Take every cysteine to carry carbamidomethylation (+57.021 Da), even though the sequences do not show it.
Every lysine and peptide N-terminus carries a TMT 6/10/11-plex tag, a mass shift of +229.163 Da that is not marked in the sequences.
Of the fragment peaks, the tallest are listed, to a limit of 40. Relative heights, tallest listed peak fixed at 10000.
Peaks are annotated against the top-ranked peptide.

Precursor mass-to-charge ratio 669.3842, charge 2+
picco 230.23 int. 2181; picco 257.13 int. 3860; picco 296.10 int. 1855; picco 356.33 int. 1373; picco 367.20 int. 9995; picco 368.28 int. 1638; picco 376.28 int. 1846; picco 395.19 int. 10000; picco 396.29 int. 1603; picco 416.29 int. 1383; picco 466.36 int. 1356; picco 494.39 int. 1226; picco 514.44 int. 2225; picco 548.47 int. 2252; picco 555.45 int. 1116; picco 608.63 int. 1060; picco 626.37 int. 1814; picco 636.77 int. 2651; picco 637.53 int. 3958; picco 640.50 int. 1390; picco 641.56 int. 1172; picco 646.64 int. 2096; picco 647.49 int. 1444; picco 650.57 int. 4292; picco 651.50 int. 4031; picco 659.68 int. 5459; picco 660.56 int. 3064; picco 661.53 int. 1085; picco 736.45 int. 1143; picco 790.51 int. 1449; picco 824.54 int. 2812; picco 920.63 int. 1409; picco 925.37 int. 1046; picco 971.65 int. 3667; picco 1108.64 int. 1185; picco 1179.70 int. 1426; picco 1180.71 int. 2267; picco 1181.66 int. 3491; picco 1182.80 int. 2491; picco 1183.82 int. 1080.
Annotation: 376.28 [y1 +K] | 548.47 [y3 +TA] | 824.54 [y5 +FE] | 971.65 [y6 +F] | 367.20 [b1 +H] | 514.44 [b2 +F] | 790.51 [b4 +FE] | 368.28 [b1 iso1]
Candidate peptides:
1. HFFETAK (98%)
Mods: only the fixed ones
Explained intensity: 26%
Backbone bonds with an ion: 4 of 6
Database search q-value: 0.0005
Protein's organism: Synechococcus elongatus
Precursor neutral mass: 1336.754 Da
Residues the ladder does not order: F3-E4, T5-A6

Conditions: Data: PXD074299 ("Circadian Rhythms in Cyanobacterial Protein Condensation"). Taxon: Synechococcus elongatus PCC 7942 = FACHB-805. Cleavage enzyme: trypsin. Instrument: Orbitrap Fusion Lumos, CID. Fragment tolerance: 0.5 m/z.